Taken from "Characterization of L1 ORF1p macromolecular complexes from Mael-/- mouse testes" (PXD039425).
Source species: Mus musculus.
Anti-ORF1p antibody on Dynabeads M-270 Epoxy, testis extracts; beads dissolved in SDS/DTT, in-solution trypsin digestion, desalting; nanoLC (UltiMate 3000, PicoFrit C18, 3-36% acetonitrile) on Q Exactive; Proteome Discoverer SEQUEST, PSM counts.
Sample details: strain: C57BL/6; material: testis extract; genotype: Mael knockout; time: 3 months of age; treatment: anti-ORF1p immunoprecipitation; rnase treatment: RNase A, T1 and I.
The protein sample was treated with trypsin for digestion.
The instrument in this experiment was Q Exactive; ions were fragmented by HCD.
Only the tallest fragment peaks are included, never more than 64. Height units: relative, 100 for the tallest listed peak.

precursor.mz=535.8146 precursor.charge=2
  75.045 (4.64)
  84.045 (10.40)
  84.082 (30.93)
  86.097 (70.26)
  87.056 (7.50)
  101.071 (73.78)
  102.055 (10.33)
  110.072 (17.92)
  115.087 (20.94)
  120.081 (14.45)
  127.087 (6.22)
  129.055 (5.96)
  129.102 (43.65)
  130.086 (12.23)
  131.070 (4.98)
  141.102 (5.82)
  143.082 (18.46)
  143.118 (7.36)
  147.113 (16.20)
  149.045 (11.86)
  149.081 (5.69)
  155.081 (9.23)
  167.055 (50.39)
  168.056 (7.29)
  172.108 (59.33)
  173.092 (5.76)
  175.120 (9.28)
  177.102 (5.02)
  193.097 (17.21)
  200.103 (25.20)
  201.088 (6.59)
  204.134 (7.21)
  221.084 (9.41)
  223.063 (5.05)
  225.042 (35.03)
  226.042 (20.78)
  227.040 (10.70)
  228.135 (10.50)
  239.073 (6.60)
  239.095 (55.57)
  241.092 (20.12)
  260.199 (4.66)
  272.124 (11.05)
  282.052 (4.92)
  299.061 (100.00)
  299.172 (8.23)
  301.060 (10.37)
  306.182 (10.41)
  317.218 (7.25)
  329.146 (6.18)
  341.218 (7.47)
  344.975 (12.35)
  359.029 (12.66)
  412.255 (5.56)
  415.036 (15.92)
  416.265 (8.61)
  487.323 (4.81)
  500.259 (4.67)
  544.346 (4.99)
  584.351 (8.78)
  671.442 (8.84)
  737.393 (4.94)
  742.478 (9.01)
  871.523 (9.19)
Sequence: [+57.0215]-AAEAAINILK
Posterior probability: 65%
Peaks accounted for:
Imm-E-H2O: 84.045
Imm-K-NH3: 84.082
Imm-L/I: 86.097
Imm-N: 87.056
a1+: 101.071
Imm-E: 102.055
y1-H2O+: 129.102
y1-NH3+: 130.086
y1+: 147.113
a2+: 172.108
b2+: 200.103
y2+: 260.199
internal AEA: 272.124
internal AIN: 299.172
b3+: 329.146
internal INI: 341.218
internal AINI: 412.255
y4+: 487.323
y6+: 671.442
y7+: 742.478
y8+: 871.523